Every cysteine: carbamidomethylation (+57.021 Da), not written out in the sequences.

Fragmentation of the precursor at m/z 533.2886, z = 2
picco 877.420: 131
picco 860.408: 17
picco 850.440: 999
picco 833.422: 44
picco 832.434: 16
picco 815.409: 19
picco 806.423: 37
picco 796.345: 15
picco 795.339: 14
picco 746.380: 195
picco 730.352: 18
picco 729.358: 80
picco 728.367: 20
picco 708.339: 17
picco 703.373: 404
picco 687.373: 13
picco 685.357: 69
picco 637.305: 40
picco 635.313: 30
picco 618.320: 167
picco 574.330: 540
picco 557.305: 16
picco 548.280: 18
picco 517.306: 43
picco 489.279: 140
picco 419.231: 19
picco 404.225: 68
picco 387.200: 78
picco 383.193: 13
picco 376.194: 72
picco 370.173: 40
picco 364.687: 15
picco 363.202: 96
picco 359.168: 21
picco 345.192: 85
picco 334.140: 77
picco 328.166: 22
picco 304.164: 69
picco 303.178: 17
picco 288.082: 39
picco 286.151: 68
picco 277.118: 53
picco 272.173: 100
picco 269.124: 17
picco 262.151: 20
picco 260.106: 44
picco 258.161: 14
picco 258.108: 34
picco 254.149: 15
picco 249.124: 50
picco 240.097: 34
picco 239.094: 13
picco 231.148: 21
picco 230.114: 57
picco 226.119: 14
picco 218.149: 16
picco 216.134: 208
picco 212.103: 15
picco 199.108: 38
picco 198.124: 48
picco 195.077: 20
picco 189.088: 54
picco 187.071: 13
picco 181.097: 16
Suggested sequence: SKFEGITQR
Reliability: almost certain
Mods: none | Chemical formula: C46H76N14O15 | Theoretical neutral mass: 1064.5615 Da | Precursor error: +1.1 ppm | Bonds covered: 6 of 8 | Observed mass: 1064.563 Da | Order not fixed by the main ion series: S1-K2, Q8-R9
Marked peaks: 187.071 [EG internal]; 198.124 [b2-H2O]; 199.108 [b2-NH3]; 212.103 [TQ-H2O internal]; 216.134 [b2]; 230.114 [TQ internal]; 249.124 [FE-CO internal]; 277.118 [FE internal]; 286.151 [y2-NH3]; 303.178 [y2]; 334.140 [FEG internal]; 345.192 [b3-H2O]; 363.202 [b3]; 387.200 [y3-NH3]; 404.225 [y3]; 517.306 [y4]; 557.305 [y5-NH3]; 574.330 [y5]; 685.357 [y6-H2O]; 703.373 [y6]; 832.434 [y7-H2O]; 833.422 [y7-NH3]; 850.440 [y7]
Probable co-eluting peptide: STMQELNSR, charge 2, m/z 533.25; its peaks: 189.088 [b2]; 262.151 [y2]; 376.194 [y3]; 489.279 [y4]; 618.320 [y5]; 746.380 [y6]; 877.420 [y7]

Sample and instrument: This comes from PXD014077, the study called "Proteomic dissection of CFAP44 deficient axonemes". The sample was taken from Leishmania mexicana MHOM/GT/2001/U1103. The sample: strain: MHOM/GT/2001/U1103 Cas9 T7; material: flagellar skeletons (axonemes) of promastigotes; genotype: parental (Cas9 T7); extract: detergent- and salt-insoluble flagellar skeleton fraction. Digestion was done with trypsin. The instrument in this experiment was Q Exactive; ions were fragmented by HCD.